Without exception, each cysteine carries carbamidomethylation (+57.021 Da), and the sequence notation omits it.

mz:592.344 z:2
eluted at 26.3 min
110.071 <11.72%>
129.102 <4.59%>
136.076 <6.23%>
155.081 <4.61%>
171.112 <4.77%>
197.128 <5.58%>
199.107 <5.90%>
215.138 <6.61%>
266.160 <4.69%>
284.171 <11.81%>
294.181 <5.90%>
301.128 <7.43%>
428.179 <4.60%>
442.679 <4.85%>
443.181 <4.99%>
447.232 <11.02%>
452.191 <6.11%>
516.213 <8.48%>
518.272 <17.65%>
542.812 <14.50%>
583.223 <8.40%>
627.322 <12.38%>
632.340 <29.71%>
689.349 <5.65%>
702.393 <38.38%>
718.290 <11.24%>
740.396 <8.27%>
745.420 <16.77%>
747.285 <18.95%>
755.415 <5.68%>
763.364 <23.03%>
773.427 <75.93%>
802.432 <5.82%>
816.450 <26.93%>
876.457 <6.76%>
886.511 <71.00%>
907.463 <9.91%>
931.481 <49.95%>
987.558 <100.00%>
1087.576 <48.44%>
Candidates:
1. VPTLAALAYHK (prob. 99%)
Calculated monoisotopic mass: 1182.6761 Da | Matched intensity: 55% | Backbone bonds with an ion: 8 of 10 | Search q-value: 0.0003 | Source protein: Citrate synthase (PPAR00522_LOCUS16963, A0A7S0VEM7) | Protein positions: 207-217
Assigned peaks: [(987.558, "y9+"), (773.427, "y7+"), (886.511, "y8+"), (702.393, "y6+"), (518.272, "y4+"), (542.812, "y10++"), (284.171, "y2+"), (110.071, "imm H"), (447.232, "y3+"), (301.128, "int. YH"), (215.138, "int. TL"), (136.076, "imm Y"), (199.107, "int. PT"), (197.128, "b2+"), (171.112, "int. PT-CO"), (266.160, "y2-H2O+"), (129.102, "y1-H2O+")]

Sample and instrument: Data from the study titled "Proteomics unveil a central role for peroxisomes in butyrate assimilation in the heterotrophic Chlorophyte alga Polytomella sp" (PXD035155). Taxonomy: Polytomella sp. SAG 198.80. Experimental condition: strain: SAG 198.80; material: cells; medium: HBP medium with butyrate (1 gC/L); time: exponential growth phase. The protein sample was treated with trypsin for digestion. Spectra were acquired on Q Exactive HF.